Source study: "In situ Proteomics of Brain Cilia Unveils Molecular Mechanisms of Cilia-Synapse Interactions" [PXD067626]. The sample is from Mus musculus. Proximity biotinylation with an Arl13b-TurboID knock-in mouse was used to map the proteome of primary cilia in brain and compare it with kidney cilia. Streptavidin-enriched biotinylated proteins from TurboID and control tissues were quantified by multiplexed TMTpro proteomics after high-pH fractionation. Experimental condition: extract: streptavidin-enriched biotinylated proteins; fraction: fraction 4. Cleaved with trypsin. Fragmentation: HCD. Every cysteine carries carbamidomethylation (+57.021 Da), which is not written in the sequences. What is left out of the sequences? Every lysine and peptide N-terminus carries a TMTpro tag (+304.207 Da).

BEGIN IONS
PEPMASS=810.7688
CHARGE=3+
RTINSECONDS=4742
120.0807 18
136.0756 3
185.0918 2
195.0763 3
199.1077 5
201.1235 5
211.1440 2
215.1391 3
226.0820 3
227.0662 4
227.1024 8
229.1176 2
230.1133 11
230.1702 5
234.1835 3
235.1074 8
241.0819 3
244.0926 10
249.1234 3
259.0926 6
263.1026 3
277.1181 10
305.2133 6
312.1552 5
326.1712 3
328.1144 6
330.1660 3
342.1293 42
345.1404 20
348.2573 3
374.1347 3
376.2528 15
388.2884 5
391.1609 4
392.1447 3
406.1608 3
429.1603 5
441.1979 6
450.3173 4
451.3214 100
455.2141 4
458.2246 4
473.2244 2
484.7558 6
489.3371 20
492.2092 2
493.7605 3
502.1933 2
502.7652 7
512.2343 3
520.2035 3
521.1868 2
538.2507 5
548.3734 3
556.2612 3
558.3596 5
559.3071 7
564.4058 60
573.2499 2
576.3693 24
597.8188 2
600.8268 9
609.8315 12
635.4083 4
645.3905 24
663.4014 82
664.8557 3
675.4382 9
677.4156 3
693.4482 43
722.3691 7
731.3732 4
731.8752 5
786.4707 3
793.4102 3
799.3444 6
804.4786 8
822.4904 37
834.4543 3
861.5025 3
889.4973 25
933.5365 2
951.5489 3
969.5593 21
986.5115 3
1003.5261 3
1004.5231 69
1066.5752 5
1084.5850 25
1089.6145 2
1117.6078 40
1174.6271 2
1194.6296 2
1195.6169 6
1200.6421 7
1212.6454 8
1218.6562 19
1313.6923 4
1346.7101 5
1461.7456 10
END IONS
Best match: ALSSPEDLTQDFEELK (99%)
Calculated monoisotopic mass: 2429.2823 Da
Mass error: +0.9 ppm
Matched intensity: 86%
Cleavages seen: 14 of 15
From protein: Microtubule-associated protein 1A (Map1a, Q9QYR6)
Location: 524-539
Species: Mus musculus
Neutral mass: 2429.285 Da
Cleavage: one end was not made by the enzyme
Order not fixed by the main ion series: P5-E6
Identified fragments:
120.0807,imm(F)
185.0918,internal SP
199.1077,internal PE-CO
201.1235,internal LS
215.1391,internal LT
227.1024,internal PE
229.1176,internal DL
230.1133,internal TQ
235.1074,internal DF-CO
241.0819,internal EE-H2O
244.0926,internal QD
249.1234,internal FE-CO
259.0926,internal EE
263.1026,internal DF
277.1181,internal FE
305.2133,whole tag
312.1552,internal DLT-H2O
330.1660,internal DLT
342.1293,internal PED
345.1404,internal TQD
348.2573,a1
374.1347,internal DFE-H2O
376.2528,b1
391.1609,internal QDF
392.1447,internal DFE
406.1608,internal FEE
429.1603,internal SPED
451.3214,y1
455.2141,internal PEDL
458.2246,internal DLTQ
489.3371,b2
492.2092,internal TQDF
520.2035,internal QDFE
521.1868,internal DFEE
548.3734,a3
556.2612,internal PEDLT
558.3596,b3-H2O
564.4058,y2
576.3693,b3
597.8188,y7-H2O 2+
635.4083,a4
645.3905,b4-H2O
663.4014,b4
675.4382,y3-H2O
693.4482,y3
804.4786,y4-H2O
822.4904,y4
861.5025,a6
889.4973,b6
951.5489,y5-H2O
969.5593,y5
986.5115,b7-H2O
1004.5231,b7
1066.5752,y6-H2O
1084.5850,y6
1089.6145,a8
1117.6078,b8
1194.6296,y7-H2O
1195.6169,y7-NH3
1200.6421,b9-H2O
1212.6454,y7
1218.6562,b9
1313.6923,y8
1346.7101,b10
1461.7456,b11